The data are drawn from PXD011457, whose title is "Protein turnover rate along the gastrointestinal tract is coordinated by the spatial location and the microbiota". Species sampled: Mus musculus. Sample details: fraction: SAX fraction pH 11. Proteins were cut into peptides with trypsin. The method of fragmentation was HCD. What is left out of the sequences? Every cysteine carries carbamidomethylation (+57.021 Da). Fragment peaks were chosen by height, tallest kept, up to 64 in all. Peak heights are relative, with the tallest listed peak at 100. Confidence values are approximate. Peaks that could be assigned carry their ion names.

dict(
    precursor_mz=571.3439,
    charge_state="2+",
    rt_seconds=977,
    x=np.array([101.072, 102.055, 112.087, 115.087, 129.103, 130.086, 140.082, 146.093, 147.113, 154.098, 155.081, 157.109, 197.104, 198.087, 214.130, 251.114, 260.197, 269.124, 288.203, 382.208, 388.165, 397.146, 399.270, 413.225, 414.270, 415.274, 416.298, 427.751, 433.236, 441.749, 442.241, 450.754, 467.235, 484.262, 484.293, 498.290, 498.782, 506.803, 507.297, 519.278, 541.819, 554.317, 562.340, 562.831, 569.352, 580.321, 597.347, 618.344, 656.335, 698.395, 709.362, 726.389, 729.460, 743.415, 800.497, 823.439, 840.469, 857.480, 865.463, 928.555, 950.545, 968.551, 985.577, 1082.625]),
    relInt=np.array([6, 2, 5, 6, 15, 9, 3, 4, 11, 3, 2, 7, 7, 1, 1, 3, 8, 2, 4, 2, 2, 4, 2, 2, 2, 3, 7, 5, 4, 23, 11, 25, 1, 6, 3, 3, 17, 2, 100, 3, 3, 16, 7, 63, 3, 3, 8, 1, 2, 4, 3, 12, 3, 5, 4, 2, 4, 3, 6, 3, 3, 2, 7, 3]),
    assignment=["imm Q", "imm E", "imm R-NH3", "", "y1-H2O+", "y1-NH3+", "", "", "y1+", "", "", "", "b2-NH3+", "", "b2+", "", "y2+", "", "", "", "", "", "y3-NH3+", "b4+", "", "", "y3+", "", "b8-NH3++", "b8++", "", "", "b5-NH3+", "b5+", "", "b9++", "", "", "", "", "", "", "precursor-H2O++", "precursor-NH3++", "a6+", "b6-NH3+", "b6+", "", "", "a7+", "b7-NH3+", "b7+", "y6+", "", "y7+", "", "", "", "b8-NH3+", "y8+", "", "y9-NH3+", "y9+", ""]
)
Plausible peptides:
- RGQAALERLK - 0.99
PTMs: none; Molecular formula: C48H88N18O14; Calculated monoisotopic mass: 1140.6727 Da; Bond coverage: 9 of 9